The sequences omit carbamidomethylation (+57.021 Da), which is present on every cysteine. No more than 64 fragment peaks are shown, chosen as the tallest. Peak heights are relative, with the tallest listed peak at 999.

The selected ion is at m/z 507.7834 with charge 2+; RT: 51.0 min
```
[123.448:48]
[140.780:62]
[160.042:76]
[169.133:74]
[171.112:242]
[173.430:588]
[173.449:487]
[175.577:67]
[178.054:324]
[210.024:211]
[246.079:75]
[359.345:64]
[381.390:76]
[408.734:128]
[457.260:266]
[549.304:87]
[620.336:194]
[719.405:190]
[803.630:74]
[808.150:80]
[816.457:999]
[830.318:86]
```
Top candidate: TPPVALSSSR
Match probability: 0.99
Competing matches: none
Molecular formula: C43H75N13O15 | Monoisotopic mass: 1013.5506 Da | Bonds covered: 5 of 9 | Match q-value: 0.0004 | Protein's organism: Mus musculus
Peaks accounted for: y5 (549.304); y6 (620.336); y7 (719.405); y8 (816.457); y8++ (408.734); y9++ (457.260); a2 (171.112)

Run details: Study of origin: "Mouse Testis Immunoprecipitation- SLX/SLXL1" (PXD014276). Organism(s): Mus musculus. Sample conditions: material: testis lysate; treatment: SLX/SLXL1 antibody immunoprecipitation. Enzyme: trypsin. Precursor fragmentation: HCD.